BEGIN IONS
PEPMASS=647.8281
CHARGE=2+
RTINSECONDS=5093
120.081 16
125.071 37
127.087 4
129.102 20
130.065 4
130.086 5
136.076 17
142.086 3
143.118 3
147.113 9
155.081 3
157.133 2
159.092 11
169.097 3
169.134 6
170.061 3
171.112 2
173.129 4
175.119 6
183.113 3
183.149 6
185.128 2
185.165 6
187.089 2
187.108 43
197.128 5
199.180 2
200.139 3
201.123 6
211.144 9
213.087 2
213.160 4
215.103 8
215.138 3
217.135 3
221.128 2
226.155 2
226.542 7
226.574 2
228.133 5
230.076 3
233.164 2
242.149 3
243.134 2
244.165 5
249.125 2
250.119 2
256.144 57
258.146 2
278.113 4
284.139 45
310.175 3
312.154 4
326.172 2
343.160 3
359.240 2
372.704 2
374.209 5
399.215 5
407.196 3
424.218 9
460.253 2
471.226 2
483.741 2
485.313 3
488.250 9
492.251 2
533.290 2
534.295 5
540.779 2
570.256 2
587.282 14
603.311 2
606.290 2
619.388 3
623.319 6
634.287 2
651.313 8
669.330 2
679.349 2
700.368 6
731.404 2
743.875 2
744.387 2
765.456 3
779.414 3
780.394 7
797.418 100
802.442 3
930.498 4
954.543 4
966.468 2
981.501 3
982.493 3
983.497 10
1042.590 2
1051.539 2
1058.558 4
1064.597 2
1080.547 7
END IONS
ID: DVPWPLYNYK
How sure: 99%
Other possibilities: none in contention
PTMs: none | Formula: C64H87N13O16 | Precursor error: +1.8 ppm | Bonds covered: 8 of 9 | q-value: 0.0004 | Species: Fervidobacterium pennivorans | Measured neutral mass: 1293.642 Da | Order not fixed by the main ion series: D1-V2
Annotated peaks: y(1) = 147.11; y(2) = 310.18; y(3) = 424.22; y(4) = 587.28; y(5) = 700.37; y(6) = 797.42; y(6)++ = 399.22; y(7) = 983.50; y(7)++ = 492.25; y(8) = 1080.55; y(8)++ = 540.78; b(2) = 215.10; b(3) = 312.15; y(1)-H2O = 129.10; y(1)-NH3 = 130.09; y(3)-NH3 = 407.20; y(4)-NH3 = 570.26; y(6)-NH3 = 780.39; y(7)-NH3 = 966.47; y(7)-NH3++ = 483.74; a(2) = 187.11; int. PLY = 374.21; int. PLYN = 488.25; int. PLYNY = 651.31; immonium Y = 136.08; immonium W = 159.09
Probable co-eluting peptide: LNDLEDALQQAKEDLAR, 3+, precursor 648.00. Ions: y(1) = 175.12; b(2) = 228.13; b(3) = 343.16; y(3) = 359.24; y(5) = 603.31; y(6) = 731.40; y(7) = 802.44; y(8) = 930.50; y(9) = 1058.56

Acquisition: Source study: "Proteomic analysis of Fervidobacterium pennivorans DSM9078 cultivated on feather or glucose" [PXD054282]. The sample was taken from Fervidobacterium pennivorans DSM 9078. Experimental condition: strain: DSM 9078; genome: CP003260. For digestion, trypsin was used. Acquisition instrument: Orbitrap Exploris 480.